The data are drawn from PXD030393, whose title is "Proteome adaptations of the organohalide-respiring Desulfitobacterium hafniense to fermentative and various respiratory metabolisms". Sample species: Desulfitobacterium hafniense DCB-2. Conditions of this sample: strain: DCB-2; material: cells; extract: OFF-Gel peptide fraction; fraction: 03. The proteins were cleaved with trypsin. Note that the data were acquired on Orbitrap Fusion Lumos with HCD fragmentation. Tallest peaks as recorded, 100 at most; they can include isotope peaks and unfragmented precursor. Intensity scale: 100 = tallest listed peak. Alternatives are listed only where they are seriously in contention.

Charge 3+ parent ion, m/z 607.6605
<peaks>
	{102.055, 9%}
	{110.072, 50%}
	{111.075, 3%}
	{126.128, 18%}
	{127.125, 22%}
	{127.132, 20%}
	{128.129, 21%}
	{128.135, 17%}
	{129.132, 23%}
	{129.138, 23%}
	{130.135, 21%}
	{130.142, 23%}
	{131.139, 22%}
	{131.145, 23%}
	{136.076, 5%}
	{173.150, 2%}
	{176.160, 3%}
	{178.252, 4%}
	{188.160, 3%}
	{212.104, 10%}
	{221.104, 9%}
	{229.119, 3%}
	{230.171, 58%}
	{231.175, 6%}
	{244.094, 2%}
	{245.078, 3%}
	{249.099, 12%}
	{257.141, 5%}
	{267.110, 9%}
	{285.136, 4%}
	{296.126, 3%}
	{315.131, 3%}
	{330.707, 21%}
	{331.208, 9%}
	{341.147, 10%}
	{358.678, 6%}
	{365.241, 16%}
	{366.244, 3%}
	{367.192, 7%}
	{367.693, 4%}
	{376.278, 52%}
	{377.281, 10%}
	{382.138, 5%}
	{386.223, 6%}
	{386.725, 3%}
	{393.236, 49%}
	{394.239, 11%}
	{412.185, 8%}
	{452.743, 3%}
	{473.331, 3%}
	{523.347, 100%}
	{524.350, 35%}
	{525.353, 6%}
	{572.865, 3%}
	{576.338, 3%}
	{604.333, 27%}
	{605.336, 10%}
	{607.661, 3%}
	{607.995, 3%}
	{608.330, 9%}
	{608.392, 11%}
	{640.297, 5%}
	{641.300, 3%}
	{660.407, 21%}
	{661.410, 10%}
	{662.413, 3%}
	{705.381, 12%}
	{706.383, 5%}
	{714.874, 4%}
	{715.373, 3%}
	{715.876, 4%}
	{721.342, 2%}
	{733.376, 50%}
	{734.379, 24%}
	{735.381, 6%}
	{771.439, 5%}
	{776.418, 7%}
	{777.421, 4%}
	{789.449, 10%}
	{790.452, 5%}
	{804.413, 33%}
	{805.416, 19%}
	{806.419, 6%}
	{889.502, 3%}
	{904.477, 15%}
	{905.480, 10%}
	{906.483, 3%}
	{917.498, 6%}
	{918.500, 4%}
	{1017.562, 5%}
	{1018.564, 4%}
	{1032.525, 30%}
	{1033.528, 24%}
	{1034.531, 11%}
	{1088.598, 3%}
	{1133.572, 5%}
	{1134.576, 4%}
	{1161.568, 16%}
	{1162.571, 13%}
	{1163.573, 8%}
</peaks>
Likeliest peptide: (+229.16)-YPNEALDEHFK(+229.16) - almost certain, 99%
Modifications: a TMT 6/10/11-plex tag on the N-terminus and a TMT 6/10/11-plex tag on K11
Formula: C78[13C]8H127N17[15N]2O24
Theoretical neutral mass: 1819.9510 Da
Precursor error: +4.7 ppm
Intensity explained: 95%
Bond coverage: 9 of 10
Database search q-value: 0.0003
From protein: 3-demethylubiquinone-9 3-methyltransferase (Dhaf_1593, B8FPB7)
Protein's organism: Desulfitobacterium hafniense
Explained peaks: 102.06: imm E | 110.07: imm H | 111.08: imm H iso1 | 126.13: tag reporter | 127.13: tag reporter | 127.13: tag reporter | 128.13: tag reporter | 128.14: tag reporter | 129.13: tag reporter | 129.14: tag reporter | 130.14: tag reporter | 130.14: tag reporter | 131.14: tag reporter | 131.15: tag reporter | 136.08: imm Y | 212.10: int. PN | 229.12: int. LD | 230.17: whole tag | 231.18: whole tag iso1 | 244.09: int. NE | 245.08: int. DE | 249.10: int. EH-H2O | 257.14: int. HF-CO | 267.11: int. EH | 285.14: int. HF | 315.13: int. NEA | 330.71: y3++ | 331.21: y3++ iso1 | 341.15: int. PNE | 365.24: a1+ | 366.24: a1+ iso1 | 376.28: y1+ | 377.28: y1+ iso1 | 382.14: int. DEH | 386.22: y4-H2O++ | 386.73: y4-H2O++ iso1 | 393.24: b1+ | 394.24: b1+ iso1 | 412.19: int. PNEA | 452.74: y5++ | 523.35: y2+ | 524.35: y2+ iso1 | 525.35: y2+ iso2 | 576.34: a3+ | 604.33: b3+ | 605.34: b3+ iso1 | 607.66: prec+++ | 608.00: prec+++ iso1 | 640.30: int. PNEALD | 641.30: int. PNEALD iso1 | 660.41: y3+ | 661.41: y3+ iso1 | 662.41: y3+ iso2 | 705.38: a4+ | 706.38: a4+ iso1 | 714.87: y10++ | 715.37: y10++ iso1 | 715.88: y10++ iso2 | 733.38: b4+ | 734.38: b4+ iso1 | 735.38: b4+ iso2 | 771.44: y4-H2O+ | 776.42: a5+ | 777.42: a5+ iso1 | 789.45: y4+ | 790.45: y4+ iso1 | 804.41: b5+ | 805.42: b5+ iso1 | 806.42: b5+ iso2 | 889.50: a6+ | 904.48: y5+ | 905.48: y5+ iso1 | 906.48: y5+ iso2 | 917.50: b6+ | 918.50: b6+ iso1 | 1017.56: y6+ | 1018.56: y6+ iso1 | 1032.53: b7+ | 1033.53: b7+ iso1 | 1034.53: b7+ iso2 | 1088.60: y7+ | 1133.57: a8+ | 1134.58: a8+ iso1 | 1161.57: b8+ | 1162.57: b8+ iso1 | 1163.57: b8+ iso2